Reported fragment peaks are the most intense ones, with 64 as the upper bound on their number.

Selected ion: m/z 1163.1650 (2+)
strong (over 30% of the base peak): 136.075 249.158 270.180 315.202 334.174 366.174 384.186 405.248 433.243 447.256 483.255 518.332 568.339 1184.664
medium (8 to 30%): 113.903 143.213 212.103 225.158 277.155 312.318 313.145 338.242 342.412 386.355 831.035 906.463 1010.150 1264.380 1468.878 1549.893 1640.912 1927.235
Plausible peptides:
  VGLYIPGGTAVLPSTALMLGVPAK | 60%
Precursor neutral mass: 2324.315 Da
What each peak is: 315.202 (y3), 1184.664 (y12), 270.180 (b3), 433.243 (b4), 405.248 (a4), 212.103 (PGG internal), 334.174 (GLY internal), 384.186 (PGGTA internal), 483.255 (PGGTAV internal), 136.075 (imm Y)

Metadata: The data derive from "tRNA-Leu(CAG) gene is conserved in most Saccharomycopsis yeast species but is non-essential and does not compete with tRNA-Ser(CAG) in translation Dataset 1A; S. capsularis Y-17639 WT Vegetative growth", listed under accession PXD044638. The analysed material came from Saccharomycopsis capsularis. The peptides come from proteins digested with trypsin. Mass spectrometer used: Q Exactive. Fragment peaks have been charge-reduced to 1+ wherever their charge could be determined.